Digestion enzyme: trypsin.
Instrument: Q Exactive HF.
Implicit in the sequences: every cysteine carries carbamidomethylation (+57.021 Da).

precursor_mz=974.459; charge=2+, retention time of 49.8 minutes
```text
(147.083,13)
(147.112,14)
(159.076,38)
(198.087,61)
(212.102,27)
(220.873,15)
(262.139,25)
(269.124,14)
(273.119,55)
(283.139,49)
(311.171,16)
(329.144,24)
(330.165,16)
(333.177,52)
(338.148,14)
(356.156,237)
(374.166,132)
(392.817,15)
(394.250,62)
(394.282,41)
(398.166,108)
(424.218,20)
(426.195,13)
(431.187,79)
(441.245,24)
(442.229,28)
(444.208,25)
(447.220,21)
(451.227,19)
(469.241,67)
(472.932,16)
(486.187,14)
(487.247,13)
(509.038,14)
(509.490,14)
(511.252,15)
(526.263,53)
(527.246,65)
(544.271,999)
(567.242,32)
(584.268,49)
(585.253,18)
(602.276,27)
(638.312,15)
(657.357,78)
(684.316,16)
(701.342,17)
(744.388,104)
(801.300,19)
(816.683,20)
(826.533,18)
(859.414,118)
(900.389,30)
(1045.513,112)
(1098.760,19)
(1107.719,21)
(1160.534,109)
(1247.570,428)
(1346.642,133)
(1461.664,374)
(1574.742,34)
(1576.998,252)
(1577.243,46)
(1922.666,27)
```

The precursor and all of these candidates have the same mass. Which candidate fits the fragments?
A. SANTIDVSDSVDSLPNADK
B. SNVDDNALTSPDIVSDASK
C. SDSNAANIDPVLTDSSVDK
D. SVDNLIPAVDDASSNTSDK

A fits best. A count of matched b and y ions gives 20 for A, 1 for B, 2 for C and 2 for D.

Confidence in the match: almost certain
Peak assignments: 544.271 y5 | 1247.570 y12 | 1461.664 y14 | 356.156 b4-H2O | 1346.642 y13 | 374.166 b4 | 859.414 y8 | 1045.513 y10 | 1160.534 y11 | 398.166 int(PNAD) | 744.388 y7 | 657.357 y6 | 469.241 b5-H2O | 527.246 y5-NH3 | 273.119 b3 | 526.263 y5-H2O | 333.177 y3 | 283.139 int(PNA) | 584.268 b6-H2O | 159.076 b2 | 1574.742 y15 | 602.276 b6 | 212.102 int(PN) | 444.208 int(NTID) | 262.139 y2 | 447.220 y4 | 585.253 b6-NH3 | 701.342 b7 | 330.165 int(TID) | 684.316 b7-NH3 | 147.112 y1 | 487.247 b5